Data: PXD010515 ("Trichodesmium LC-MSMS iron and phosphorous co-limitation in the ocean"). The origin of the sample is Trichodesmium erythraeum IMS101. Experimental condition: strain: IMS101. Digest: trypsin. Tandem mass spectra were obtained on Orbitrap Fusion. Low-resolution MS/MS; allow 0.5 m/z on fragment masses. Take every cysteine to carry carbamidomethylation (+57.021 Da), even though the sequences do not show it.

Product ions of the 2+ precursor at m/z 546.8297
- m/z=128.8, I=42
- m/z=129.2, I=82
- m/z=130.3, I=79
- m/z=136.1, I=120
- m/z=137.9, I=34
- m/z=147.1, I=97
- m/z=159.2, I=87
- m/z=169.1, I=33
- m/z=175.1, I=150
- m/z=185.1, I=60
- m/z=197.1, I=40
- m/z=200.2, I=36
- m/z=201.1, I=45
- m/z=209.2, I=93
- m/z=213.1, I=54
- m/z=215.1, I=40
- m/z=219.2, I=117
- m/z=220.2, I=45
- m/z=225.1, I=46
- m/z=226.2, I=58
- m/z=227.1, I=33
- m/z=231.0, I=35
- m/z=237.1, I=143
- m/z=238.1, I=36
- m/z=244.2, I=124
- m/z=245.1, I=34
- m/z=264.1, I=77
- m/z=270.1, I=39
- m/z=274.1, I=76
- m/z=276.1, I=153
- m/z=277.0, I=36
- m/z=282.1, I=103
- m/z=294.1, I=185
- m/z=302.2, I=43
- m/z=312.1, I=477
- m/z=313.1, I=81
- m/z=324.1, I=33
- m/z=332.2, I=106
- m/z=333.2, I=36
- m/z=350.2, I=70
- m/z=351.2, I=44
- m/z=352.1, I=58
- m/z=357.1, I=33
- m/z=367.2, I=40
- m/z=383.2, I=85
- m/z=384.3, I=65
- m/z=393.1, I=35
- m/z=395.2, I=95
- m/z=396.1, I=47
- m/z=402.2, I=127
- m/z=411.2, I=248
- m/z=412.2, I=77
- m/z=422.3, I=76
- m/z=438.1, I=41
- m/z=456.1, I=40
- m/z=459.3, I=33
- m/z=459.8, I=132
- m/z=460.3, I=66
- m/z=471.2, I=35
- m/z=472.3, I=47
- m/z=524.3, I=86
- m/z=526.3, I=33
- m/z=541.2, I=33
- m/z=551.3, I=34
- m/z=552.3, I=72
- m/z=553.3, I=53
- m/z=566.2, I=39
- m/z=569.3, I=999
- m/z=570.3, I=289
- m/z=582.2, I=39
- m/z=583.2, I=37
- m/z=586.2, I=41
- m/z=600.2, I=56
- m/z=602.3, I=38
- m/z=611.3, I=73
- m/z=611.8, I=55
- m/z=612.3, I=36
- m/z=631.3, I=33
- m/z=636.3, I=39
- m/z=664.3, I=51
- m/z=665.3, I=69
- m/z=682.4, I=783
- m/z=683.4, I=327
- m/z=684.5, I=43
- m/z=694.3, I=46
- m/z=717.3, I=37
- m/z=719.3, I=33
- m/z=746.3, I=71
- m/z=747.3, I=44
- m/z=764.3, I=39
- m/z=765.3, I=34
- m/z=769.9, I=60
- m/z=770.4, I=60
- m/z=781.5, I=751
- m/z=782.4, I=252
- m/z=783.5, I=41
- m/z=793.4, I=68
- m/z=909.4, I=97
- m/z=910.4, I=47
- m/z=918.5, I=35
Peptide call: SSHVIPALIR
ID confidence: confident, 99%
Modifications: none
Elemental formula: C49H85N15O13
Share of listed intensity explained: 53%
Cleavages seen: 4 of 9
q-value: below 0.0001
Protein's organism: Trichodesmium erythraeum
Labelled peaks: 147.1 (a2) | 175.1 (y1 or b2) | 270.1 (y2-H2O) | 294.1 (b3-H2O) | 312.1 (b3) | 383.2 (a4) | 393.1 (b4-H2O) | 411.2 (b4) | 412.2 (b4 isotope) | 459.8 (y8²⁺ or b9²⁺) | 472.3 (y4) | 524.3 (b5) | 552.3 (y5-NH3) | 569.3 (y5) | 570.3 (y5 isotope) | 682.4 (y6) | 683.4 (y6 isotope) | 781.5 (y7) | 782.4 (y7 isotope)